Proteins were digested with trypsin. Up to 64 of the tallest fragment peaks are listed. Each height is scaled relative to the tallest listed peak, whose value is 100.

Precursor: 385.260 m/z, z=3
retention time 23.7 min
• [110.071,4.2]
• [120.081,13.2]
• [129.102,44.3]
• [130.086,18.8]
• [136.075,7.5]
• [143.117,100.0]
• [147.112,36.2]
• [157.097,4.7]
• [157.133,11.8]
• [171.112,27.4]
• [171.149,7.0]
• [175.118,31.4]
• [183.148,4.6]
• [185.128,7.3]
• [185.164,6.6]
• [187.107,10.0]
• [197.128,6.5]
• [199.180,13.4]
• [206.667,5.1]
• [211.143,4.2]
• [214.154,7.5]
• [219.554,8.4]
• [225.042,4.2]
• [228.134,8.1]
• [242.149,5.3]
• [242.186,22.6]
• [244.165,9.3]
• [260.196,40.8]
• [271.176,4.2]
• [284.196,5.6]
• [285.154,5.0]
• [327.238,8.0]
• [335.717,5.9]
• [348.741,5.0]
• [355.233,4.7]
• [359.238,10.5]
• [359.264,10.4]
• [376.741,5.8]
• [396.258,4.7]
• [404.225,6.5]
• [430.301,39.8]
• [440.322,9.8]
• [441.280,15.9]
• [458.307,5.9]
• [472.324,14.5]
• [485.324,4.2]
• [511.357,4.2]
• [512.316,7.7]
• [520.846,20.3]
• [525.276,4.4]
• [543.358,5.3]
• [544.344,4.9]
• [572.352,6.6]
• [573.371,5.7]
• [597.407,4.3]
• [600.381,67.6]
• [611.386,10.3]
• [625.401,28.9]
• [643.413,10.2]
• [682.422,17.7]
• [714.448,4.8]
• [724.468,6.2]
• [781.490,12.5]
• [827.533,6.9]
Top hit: LAK[Methyl]LAGGVAVLK (very likely, 85%); else LAK[Methyl]LAGGVAVIK (long shot, 5%)
I/L variants: identical fragment masses.
Elemental formula: C54H100N14O13
Theoretical neutral mass: 1152.7594 Da
Bond coverage: 10 of 11
Observed mass: 1152.758 Da
Ion assignments for the leading candidate:
m/z 147.11: y1
m/z 260.20: y2
m/z 359.26: y3
m/z 430.30: y4
m/z 643.41: y7
m/z 714.45: y8
m/z 827.53: y9
m/z 485.32: y10 2+
m/z 520.85: y11 2+
m/z 185.13: b2
m/z 327.24: b3
m/z 440.32: b4
m/z 511.36: b5
m/z 625.40: b7
m/z 724.47: b8
m/z 129.10: y1-H2O
m/z 130.09: y1-NH3
m/z 242.19: y2-H2O
m/z 157.13: a2
m/z 597.41: a7
m/z 228.13: internal GVA
m/z 242.15: internal LAG
m/z 284.20: internal AVL
m/z 285.15: internal AGGV